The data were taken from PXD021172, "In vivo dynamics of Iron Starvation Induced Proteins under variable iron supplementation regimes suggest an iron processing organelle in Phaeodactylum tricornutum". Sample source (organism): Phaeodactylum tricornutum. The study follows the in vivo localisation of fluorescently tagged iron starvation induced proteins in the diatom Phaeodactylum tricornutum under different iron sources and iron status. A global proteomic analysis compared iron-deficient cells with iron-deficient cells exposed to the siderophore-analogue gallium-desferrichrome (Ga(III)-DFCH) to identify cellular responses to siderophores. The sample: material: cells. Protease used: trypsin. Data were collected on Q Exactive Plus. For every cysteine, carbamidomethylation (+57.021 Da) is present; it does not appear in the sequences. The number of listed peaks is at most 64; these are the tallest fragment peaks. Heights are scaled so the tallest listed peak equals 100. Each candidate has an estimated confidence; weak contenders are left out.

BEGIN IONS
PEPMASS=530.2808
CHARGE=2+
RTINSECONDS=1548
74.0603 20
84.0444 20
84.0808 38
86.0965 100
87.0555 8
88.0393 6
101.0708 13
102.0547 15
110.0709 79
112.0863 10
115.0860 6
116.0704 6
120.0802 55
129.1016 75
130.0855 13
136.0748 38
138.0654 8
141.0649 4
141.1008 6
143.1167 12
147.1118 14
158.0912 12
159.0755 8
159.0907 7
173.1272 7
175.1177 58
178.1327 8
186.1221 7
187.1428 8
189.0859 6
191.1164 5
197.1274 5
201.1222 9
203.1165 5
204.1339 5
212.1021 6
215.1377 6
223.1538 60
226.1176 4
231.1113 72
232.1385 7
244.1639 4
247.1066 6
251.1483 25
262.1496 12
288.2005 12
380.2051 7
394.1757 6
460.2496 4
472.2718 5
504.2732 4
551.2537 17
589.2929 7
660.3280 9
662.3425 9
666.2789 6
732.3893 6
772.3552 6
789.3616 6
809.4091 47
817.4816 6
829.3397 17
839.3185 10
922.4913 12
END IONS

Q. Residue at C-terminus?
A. Arginine, symbol R.

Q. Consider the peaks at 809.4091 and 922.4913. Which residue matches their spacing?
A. The gap amounts to 113.0822; the matching residue is leucine or isoleucine (L/I) at residue mass 113.0841.

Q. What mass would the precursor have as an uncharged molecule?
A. 1058.547 Da, i.e. (m/z − 1.00728) × 2.

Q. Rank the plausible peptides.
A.
* HIFTGLESR, 99%

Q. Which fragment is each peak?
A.
74.0603 immonium T
84.0444 immonium E-H2O
86.0965 immonium L/I
102.0547 immonium E
110.0709 immonium H
112.0863 immonium R-NH3
120.0802 immonium F
141.0649 internal TG-H2O
158.0912 y1-NH3
159.0755 internal TG
175.1177 y1
223.1538 a2
251.1483 b2
262.1496 y2
380.2051 b3-H2O
504.2732 y4
662.3425 y6
809.4091 y7
922.4913 y8

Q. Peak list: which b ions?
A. b2.

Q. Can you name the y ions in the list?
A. y1, y2, y4, y6, y7 and y8.

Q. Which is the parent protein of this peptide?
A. aspartate--tRNA ligase (PTTT1_LOCUS49233, A0A8J9X6U5), residues 99 to 107.

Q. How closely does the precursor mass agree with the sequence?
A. We calculate m/z 530.2827, so the error is -3.6 ppm.